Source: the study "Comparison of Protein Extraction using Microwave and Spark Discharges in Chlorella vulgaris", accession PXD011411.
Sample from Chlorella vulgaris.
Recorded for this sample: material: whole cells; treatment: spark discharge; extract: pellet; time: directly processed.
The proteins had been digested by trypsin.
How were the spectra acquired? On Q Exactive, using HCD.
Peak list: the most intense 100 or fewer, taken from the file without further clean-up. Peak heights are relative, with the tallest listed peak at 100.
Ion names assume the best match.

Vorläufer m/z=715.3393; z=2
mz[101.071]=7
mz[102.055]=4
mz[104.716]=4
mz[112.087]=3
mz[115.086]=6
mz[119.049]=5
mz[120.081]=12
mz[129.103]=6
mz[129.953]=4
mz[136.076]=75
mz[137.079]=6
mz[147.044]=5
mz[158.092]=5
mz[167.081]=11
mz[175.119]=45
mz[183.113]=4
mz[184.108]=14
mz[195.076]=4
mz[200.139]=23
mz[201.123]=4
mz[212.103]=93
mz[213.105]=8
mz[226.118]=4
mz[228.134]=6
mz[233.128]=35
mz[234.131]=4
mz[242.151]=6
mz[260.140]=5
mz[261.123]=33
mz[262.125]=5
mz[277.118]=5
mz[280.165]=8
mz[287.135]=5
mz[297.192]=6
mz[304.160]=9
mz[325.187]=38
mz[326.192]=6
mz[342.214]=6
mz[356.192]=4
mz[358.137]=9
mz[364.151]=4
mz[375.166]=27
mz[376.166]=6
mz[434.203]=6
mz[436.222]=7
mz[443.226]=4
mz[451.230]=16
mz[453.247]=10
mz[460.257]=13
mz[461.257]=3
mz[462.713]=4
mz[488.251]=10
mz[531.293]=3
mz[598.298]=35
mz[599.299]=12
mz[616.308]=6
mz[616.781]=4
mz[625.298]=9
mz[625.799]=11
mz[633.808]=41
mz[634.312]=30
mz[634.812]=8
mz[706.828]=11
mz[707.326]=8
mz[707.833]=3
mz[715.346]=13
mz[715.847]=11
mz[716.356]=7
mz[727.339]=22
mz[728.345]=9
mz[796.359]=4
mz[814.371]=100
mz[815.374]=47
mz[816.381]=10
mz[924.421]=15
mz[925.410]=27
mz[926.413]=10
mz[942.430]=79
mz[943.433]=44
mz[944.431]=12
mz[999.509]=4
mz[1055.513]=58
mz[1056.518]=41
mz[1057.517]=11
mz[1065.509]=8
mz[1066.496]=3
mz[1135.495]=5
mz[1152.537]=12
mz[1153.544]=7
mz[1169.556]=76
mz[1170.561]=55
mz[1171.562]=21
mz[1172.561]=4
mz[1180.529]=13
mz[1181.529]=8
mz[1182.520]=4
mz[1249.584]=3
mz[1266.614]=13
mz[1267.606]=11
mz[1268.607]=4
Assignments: y1 = 175.119; y2 = 304.160; y3 = 451.230; y4 = 598.298; y5 = 727.339; y6 = 814.371; y7 = 942.430; y8 = 1055.513; y9 = 1169.556; y10 = 1266.614; y10++ = 633.808; b2 = 261.123; b3 = 375.166; b4 = 488.251; b5 = 616.308; y1-NH3 = 158.092; y2-NH3 = 287.135; y3-NH3 = 434.203; y6-H2O = 796.359; y7-H2O = 924.421; y7-NH3 = 925.410; y7-H2O++ = 462.713; y9-NH3 = 1152.537; y10-NH3 = 1249.584; y10-NH3++ = 625.298; b3-NH3 = 358.137; a2 = 233.128; a4 = 460.257; precursor-NH3++ = 706.828; internal PN-CO = 184.108; internal NL-CO = 200.139; internal PN = 212.103; internal NL = 228.134; internal LQ = 242.151; internal EF = 277.118; internal PNL = 325.187; internal NLQ = 356.192; internal SEF = 364.151; internal NLQS = 443.226; internal PNLQ = 453.247; Imm-Q = 101.071; Imm-E = 102.055; Imm-R-NH3 = 112.087; Imm-F = 120.081; Imm-Y = 136.076; Imm-Y 13C = 137.079; internal PN 13C = 213.105; a2 13C = 234.131; b2 13C = 262.125; internal PNL 13C = 326.192; b3 13C = 376.166; a4 13C = 461.257; y4 13C = 599.299; y10-NH3++ 13C = 625.799; y10++ 13C = 634.312; y10++ 13C2 = 634.812; precursor-NH3++ 13C = 707.326; precursor-NH3++ 13C2 = 707.833; y5 13C = 728.345; y6 13C = 815.374; y6 13C2 = 816.381; y7-NH3 13C = 926.413; y7 13C = 943.433; y7 13C2 = 944.431; y8 13C = 1056.518; y8 13C2 = 1057.517; y9-NH3 13C = 1153.544; y9 13C = 1170.561; y9 13C2 = 1171.562; y9 13C3 = 1172.561; y10 13C = 1267.606; y10 13C2 = 1268.607
Ranking:
#1 YPNLQSEFFER: very high
Molecular formula: C66H92N16O20
Share of listed intensity explained: 89%
Bond coverage: 10 of 10
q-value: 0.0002
Protein: Uncharacterized protein (D9Q98_005915, A0A9D4Z115)
Position in protein: 66-76
Organism: Chlorella vulgaris
Observed mass: 1428.664 Da